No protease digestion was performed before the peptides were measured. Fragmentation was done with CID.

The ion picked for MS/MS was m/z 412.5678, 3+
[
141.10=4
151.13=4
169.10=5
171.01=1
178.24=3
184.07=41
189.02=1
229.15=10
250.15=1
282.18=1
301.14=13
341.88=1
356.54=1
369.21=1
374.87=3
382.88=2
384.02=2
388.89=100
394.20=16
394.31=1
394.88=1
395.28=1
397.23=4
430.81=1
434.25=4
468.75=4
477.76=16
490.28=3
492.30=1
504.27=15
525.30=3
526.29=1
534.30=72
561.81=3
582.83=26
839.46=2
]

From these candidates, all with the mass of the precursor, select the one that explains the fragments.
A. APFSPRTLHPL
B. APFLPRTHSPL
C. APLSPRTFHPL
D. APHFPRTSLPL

Answer: C

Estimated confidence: almost certain
Peak annotations:
141.10: a2
169.10: b2
229.15: y2
282.18: b3
356.54: y9(3+)
369.21: b4
388.89: y10(3+)
434.25: y7(2+)
468.75: y8-H2O(2+)
477.76: y8(2+)
504.27: b9(2+)
525.30: y9-H2O(2+)
534.30: y9(2+)
582.83: y10(2+)